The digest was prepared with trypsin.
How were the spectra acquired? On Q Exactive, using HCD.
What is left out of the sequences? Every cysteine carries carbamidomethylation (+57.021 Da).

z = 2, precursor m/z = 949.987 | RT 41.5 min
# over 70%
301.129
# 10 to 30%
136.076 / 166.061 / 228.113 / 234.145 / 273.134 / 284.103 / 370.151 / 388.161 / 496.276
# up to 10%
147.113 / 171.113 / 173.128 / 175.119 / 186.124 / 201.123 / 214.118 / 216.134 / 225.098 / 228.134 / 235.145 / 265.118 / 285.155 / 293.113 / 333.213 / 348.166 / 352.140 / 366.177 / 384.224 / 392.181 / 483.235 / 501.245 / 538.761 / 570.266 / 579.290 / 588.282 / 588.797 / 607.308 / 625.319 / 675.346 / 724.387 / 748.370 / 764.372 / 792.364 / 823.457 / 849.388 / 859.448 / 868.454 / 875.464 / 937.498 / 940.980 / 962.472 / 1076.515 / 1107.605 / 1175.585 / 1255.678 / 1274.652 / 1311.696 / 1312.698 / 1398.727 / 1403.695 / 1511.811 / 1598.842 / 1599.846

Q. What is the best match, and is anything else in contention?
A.
#1 YHSLSGFGLNVVEYVSK - 99%

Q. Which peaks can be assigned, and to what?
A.
m/z 147.113: y1
m/z 234.145: y2
m/z 333.213: y3
m/z 496.276: y4
m/z 625.319: y5
m/z 724.387: y6
m/z 823.457: y7
m/z 937.498: y8
m/z 1107.605: y10
m/z 1311.696: y12
m/z 1398.727: y13
m/z 1511.811: y14
m/z 1598.842: y15
m/z 868.454: y16(2+)
m/z 301.129: b2
m/z 388.161: b3
m/z 501.245: b4
m/z 588.282: b5
m/z 792.364: b7
m/z 849.388: b8
m/z 962.472: b9
m/z 1076.515: b10
m/z 538.761: b10(2+)
m/z 1175.585: b11
m/z 1274.652: b12
m/z 1403.695: b13
m/z 216.134: y2-18
m/z 607.308: y5-18
m/z 859.448: y16-18(2+)
m/z 370.151: b3-18
m/z 483.235: b4-18
m/z 570.266: b5-18
m/z 579.290: b11-18(2+)
m/z 273.134: a2
m/z 764.372: a7
m/z 940.980: parent-18(2+)
m/z 171.113: internal GL
m/z 173.128: internal SL-28
m/z 186.124: internal NV-28
m/z 201.123: internal SL
m/z 214.118: internal NV
m/z 225.098: internal HS
m/z 228.134: internal LN
m/z 265.118: internal EY-28
m/z 285.155: internal GLN
m/z 293.113: internal EY
m/z 384.224: internal GLNV
m/z 392.181: internal VEY
m/z 136.076: Imm-Y
m/z 1312.698: y12 isotope
m/z 1599.846: y15 isotope

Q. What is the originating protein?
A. 3,4-dihydroxy-2-butanone 4-phosphate synthase (ribBA, B6EI98), residues 353 to 369.

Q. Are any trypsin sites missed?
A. Zero.

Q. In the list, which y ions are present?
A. y1, y2, y3, y4, y5, y6, y7, y8, y10, y12, y13, y14, y15 and y16.

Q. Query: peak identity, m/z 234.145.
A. The ion y2 gives the peak at m/z 234.145; it corresponds to the last 2 residues (SK), charge 1+.